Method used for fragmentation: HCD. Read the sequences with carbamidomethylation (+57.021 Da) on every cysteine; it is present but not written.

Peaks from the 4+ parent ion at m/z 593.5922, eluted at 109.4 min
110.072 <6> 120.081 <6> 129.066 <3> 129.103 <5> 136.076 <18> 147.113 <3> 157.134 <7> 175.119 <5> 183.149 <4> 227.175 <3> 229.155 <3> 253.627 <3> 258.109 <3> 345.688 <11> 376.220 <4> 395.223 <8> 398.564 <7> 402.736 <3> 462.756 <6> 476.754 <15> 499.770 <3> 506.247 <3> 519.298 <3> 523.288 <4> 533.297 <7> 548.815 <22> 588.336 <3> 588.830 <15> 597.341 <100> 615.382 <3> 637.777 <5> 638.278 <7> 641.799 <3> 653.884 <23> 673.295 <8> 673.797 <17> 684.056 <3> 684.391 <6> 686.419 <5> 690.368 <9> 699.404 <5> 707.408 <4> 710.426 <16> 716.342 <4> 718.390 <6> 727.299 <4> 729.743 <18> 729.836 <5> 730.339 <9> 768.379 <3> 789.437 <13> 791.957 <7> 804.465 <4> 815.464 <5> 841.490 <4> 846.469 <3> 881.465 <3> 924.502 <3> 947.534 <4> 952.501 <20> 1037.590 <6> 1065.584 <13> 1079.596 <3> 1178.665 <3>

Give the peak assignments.
- y1 +R, 175.119
- y9++, 548.815
- y10++ +P, 597.341
- y10+++, 398.564
- y11++ +L, 653.884
- y12++ +L, 710.426
- y13++ +Y, 791.957
- y14++ +V, 841.490
- y16++ +PD, 947.534
- y17+++ +R, 684.056
- y18+++ +H, 729.743
- b6, 690.368
- b6++, 345.688
- b7 +V, 789.437
- b7++, 395.223
- b8 +Y, 952.501
- b8++, 476.754
- b9 +L, 1065.584
- b9++, 533.297
- b10 +L, 1178.665
- y9-NH3, 1079.596
- y10-H2O++, 588.336
- y10-NH3++, 588.830
- a2, 157.134
- a8, 924.502
- a9, 1037.590
- int LL, 227.175
- int EQ, 258.109
- int HRPD, 506.247
- imm(H), 110.072
- imm(Y), 136.076
- y17+++ 13C, 684.391

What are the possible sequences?
ALHRPDVYLLPPAREQLNLR
Certainty: 99%
Other contenders: n/a

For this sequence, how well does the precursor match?
theoretical_mz=593.5894; error=+4.7 ppm.

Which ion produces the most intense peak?
The annotation at m/z 597.341 is y10++, which stands for the last 10 residues (PPAREQLNLR), charge 2+.

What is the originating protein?
Immunoglobulin heavy constant mu (IGHM, P01871), residues 325 to 344; the same sequence is also encoded elsewhere (other genes: 1).

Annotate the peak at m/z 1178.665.
mz=1178.665; ion=b10; description=the first 10 residues (ALHRPDVYLL), charge 1+